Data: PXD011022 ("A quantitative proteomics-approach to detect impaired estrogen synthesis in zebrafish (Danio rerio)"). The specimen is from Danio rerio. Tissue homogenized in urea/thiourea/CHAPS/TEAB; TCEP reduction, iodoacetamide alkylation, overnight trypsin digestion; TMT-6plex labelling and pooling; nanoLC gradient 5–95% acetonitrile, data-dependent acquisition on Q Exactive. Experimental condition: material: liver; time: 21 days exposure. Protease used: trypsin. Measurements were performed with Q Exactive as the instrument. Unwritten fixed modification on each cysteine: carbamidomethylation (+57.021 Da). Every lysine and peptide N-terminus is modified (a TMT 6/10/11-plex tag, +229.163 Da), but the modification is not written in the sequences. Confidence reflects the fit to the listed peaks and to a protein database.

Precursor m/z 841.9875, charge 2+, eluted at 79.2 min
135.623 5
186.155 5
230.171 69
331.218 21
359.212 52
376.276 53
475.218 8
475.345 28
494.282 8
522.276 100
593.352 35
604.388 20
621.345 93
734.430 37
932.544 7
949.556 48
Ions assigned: 376.28 y1; 475.35 y2; 604.39 y3; 949.56 y6; 359.21 b1; 522.28 b2; 621.35 b3; 734.43 b4; 331.22 a1; 494.28 a2; 593.35 a3; 475.22 int PTFE; 230.17 intact tag
Proposed peptides:
  EYVLPTFEVK, probability 0.99
Modified residues: only the fixed ones; Molecular formula: C75[13C]8H129N13[15N]2O21; Theoretical neutral mass: 1681.9697 Da; Precursor mass error: -5.5 ppm; Explained intensity: 97%; Cleavages seen: 7 of 9; Measured neutral mass: 1681.960 Da; Order not fixed by the main ion series: P5-F7